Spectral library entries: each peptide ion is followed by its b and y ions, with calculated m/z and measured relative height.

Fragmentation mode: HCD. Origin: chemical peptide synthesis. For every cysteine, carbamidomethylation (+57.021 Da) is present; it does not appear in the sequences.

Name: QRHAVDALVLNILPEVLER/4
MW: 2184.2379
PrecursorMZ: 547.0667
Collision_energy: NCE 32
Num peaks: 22
175.119 4 y1
371.708 27 y6^2
389.701 8 b7^2
417.246 3 y3
428.250 2 y7^2
446.243 33 b8^2
495.778 52 b9^2
516.314 8 y4
541.814 2 y9^2
552.320 31 b10^2
592.331 3 b5
609.341 62 b11^2
645.357 7 y5
665.883 19 b12^2
722.425 2 b13^2
742.409 100 y6
778.395 3 b7
855.493 5 y7
891.480 6 b8
990.548 6 b9
1103.632 2 b10
1217.675 3 b11

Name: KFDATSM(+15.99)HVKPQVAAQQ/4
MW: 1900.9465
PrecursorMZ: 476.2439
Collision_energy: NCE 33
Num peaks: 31
147.076 100 y1
276.171 9 b2
391.198 9 b3
420.213 1 b11^3
462.235 7 b4
462.899 4 b12^3
467.708 16 b8^2
480.914 36 y13^3
495.922 21 b13^3
504.593 50 y14^3
516.278 2 y5
517.242 15 b9^2
519.601 35 b14^3
543.280 24 b15^3
563.282 4 b5
581.290 7 b10^2
585.966 7 b16^3
629.816 3 b11^2
644.336 2 y6
650.314 3 b6
670.343 2 y12^2
693.845 18 b12^2
720.867 5 y13^2
743.380 13 b13^2
756.385 3 y14^2
778.898 20 b14^2
797.350 3 b7
814.417 12 b15^2
934.409 3 b8
1033.477 7 b9
1161.572 2 b10

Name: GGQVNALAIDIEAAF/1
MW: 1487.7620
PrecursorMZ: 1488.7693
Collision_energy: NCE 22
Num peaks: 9
640.341 16 b7
711.378 37 b8
824.462 68 b9
849.435 15 y8
939.489 31 b10
1052.573 54 b11
1181.616 45 b12
1252.653 56 b13
1323.690 100 b14

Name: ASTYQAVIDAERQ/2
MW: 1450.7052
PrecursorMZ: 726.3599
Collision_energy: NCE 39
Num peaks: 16
147.076 5 y1
159.076 7 b2
260.124 7 b3
303.178 28 y2
423.187 3 b4
432.220 7 y3
503.257 100 y4
551.246 3 b5
618.284 36 y5
622.283 2 b6
731.368 50 y6
830.437 43 y7
901.474 64 y8
1029.532 27 y9
1192.596 9 y10
1293.643 1 y11

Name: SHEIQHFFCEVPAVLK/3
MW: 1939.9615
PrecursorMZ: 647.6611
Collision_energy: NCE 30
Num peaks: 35
147.113 40 y1
225.098 100 b2
260.197 43 y2
354.141 33 b3
359.265 10 y3
366.675 73 b6^2
430.302 2 y4
440.209 37 b7^2
458.252 7 y8^2
467.225 14 b4
513.743 14 b8^2
527.355 73 y5
531.786 6 y9^2
593.759 18 b9^2
595.283 38 b5
626.424 15 y6
658.280 88 b10^2
673.850 17 y11^2
707.814 73 b11^2
732.342 32 b6
737.879 5 y12^2
755.466 21 y7
756.340 12 b12^2
791.859 27 b13^2
794.421 12 y13^2
841.393 8 b14^2
858.943 45 y14^2
879.411 8 b7
915.497 39 y8
1026.479 8 b8
1062.565 46 y9
1209.634 14 y10
1315.552 6 b10
1346.693 2 y11
1414.621 17 b11

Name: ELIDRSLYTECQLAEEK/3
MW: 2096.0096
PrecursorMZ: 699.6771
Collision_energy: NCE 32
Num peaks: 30
147.113 43 y1
203.103 14 y3^2
243.134 32 b2
276.155 53 y2
314.177 5 b5^2
356.218 2 b3
405.198 32 y3
439.208 15 y7^2
476.235 100 y4
495.766 2 b8^2
546.290 5 b9^2
554.253 2 y9^2
589.319 69 y5
610.812 2 b10^2
627.346 5 b5
714.378 14 b6
717.378 38 y6
813.893 11 y13^2
827.462 48 b7
871.407 32 y14^2
877.408 98 y7
927.949 63 y15^2
984.491 4 y16^2
990.525 39 b8
1006.451 47 y8
1091.573 13 b9
1107.499 42 y9
1220.616 20 b10
1270.562 14 y10
1380.646 4 b11

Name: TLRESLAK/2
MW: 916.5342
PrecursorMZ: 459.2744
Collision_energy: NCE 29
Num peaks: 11
147.113 75 y1
215.139 8 b2
218.150 32 y2
331.234 2 y3
371.240 3 b3
418.266 4 y4
500.283 3 b4
587.315 19 b5
700.399 70 b6
703.410 17 y6
771.436 100 b7

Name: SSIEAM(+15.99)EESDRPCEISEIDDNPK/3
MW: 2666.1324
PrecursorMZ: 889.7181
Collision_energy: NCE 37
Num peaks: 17
147.113 24 y1
175.071 13 b2
244.166 100 y2
288.155 10 b3
358.208 26 y3
473.235 30 y4
588.262 16 y5
701.346 13 y6
786.870 14 y13^2
830.389 8 y7
844.383 7 y14^2
887.899 13 y15^2
917.421 13 y8
952.421 14 y16^2
1016.942 10 y17^2
1159.548 10 y10
1416.631 11 y12

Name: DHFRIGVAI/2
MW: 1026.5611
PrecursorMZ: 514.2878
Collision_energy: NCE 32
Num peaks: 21
132.102 39 y1
203.139 39 y2
253.093 86 b2
278.635 7 b4^2
302.207 1 y3
335.177 3 b5^2
359.229 1 y4
363.688 59 b6^2
400.162 7 b3
413.222 45 b7^2
448.741 37 b8^2
456.774 27 y8^2
472.313 1 y5
556.263 12 b4
628.414 23 y6
669.347 3 b5
726.368 36 b6
775.482 100 y7
825.437 43 b7
896.474 25 b8
912.541 1 y8

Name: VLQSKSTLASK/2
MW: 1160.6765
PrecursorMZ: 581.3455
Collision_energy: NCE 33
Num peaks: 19
147.113 30 y1
213.160 36 b2
234.145 42 y2
305.182 17 y3
341.218 14 b3
418.266 10 y4
428.250 7 b4
475.269 36 y9^2
519.314 10 y5
531.811 76 y10^2
556.345 4 b5
606.346 38 y6
734.441 23 y7
744.425 5 b7
821.473 100 y8
857.509 6 b8
928.546 4 b9
949.531 65 y9
1062.615 6 y10

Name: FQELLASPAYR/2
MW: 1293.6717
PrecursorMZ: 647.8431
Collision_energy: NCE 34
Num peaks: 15
175.119 14 y1
276.134 72 b2
338.182 2 y2
389.216 1 y7^2
405.177 45 b3
409.219 2 y3
506.272 26 y4
518.261 9 b4
593.304 46 y5
631.345 1 b5
664.341 99 y6
777.425 84 y7
890.509 55 y8
1019.552 100 y9
1147.611 2 y10

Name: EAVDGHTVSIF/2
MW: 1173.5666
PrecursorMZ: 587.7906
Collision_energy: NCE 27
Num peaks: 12
166.086 100 y1
201.087 9 b2
279.170 14 y2
300.155 4 b3
448.709 3 b9^2
505.251 5 b10^2
710.310 4 b7
809.379 5 b8
875.426 9 y8
896.411 18 b9
974.494 13 y9
1009.495 19 b10